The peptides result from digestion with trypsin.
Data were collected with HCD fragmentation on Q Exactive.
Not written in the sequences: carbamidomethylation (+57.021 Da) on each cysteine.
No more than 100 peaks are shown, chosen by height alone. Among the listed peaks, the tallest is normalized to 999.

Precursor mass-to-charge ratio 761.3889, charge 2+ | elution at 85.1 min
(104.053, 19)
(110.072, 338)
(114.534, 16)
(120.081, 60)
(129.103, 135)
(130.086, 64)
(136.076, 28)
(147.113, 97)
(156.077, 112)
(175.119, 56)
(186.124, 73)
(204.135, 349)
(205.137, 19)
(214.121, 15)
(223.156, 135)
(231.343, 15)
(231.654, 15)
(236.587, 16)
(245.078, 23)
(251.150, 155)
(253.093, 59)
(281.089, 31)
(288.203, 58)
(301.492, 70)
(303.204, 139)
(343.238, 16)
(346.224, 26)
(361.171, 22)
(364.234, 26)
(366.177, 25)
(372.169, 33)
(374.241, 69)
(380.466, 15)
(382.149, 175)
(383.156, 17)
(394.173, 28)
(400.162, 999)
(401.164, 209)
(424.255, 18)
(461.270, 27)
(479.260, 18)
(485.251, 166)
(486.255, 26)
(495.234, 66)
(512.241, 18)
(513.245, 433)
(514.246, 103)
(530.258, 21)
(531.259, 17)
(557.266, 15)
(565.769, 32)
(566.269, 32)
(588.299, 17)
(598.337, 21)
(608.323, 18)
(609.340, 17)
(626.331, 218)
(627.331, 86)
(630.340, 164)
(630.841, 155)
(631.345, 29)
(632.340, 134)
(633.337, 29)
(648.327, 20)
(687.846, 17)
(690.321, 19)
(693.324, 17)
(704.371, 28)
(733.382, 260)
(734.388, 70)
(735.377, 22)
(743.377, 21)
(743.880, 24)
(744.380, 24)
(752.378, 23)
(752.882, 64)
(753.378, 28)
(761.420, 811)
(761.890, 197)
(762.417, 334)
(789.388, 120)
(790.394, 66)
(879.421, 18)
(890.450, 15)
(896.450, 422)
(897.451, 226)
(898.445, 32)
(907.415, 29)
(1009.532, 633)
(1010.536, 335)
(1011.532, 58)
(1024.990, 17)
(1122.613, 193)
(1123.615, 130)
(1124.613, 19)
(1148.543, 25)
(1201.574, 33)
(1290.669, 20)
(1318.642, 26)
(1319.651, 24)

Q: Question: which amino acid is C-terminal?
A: The residue is lysine (K).

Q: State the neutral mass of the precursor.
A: From (m/z − 1.00728) × 2 we get 1520.763 Da.

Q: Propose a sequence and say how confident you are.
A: FDHILYTGNSAVGK [0.99]

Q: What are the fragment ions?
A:
mz,ion
147.113,y1
204.135,y2
303.204,y3
374.241,y4
461.270,y5
632.340,y7
733.382,y8
896.450,y9
1009.532,y10
1122.613,y11
630.340,y12^2
687.846,y13^2
400.162,b3
513.245,b4
626.331,b5
789.388,b6
890.450,b7
1148.543,b10
1318.642,b12
129.103,y1-H2O
130.086,y1-NH3
186.124,y2-H2O
879.421,y9-NH3
382.149,b3-H2O
495.234,b4-H2O
608.323,b5-H2O
565.769,b10-H2O^2
566.269,b10-NH3^2
1201.574,b11-H2O
372.169,a3
485.251,a4
598.337,a5
752.378,precursor-H2O^2
752.882,precursor-NH3^2
223.156,int. HI-CO
251.150,int. HI
253.093,int. DH
364.234,int. HIL
366.177,int. DHI
479.260,int. DHIL
110.072,H immonium
120.081,F immonium
136.076,Y immonium
205.137,y2+i
383.156,b3-H2O+i
401.164,b3+i
486.255,a4+i
514.246,b4+i
627.331,b5+i
630.841,y12^2+i
631.345,y12^2+2i
734.388,y8+i
753.378,precursor-NH3^2+i
790.394,b6+i
897.451,y9+i
1010.536,y10+i
1011.532,y10+2i
1123.615,y11+i
1124.613,y11+2i
1319.651,b12+i

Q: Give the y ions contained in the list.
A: y1, y2, y3, y4, y5, y7, y8, y9, y10, y11, y12 and y13.

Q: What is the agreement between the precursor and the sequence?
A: Since the calculated m/z is 761.3884, the error works out to +0.6 ppm.

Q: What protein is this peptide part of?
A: Aldehyde dehydrogenase (ALDH3A2, A0A8V1AKL9, Gallus gallus), residues 181 to 194; the same sequence is also encoded elsewhere (other genes: 1).

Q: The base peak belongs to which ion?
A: The signal at m/z 400.162 is annotated b3: the first 3 residues (FDH), charge 1+.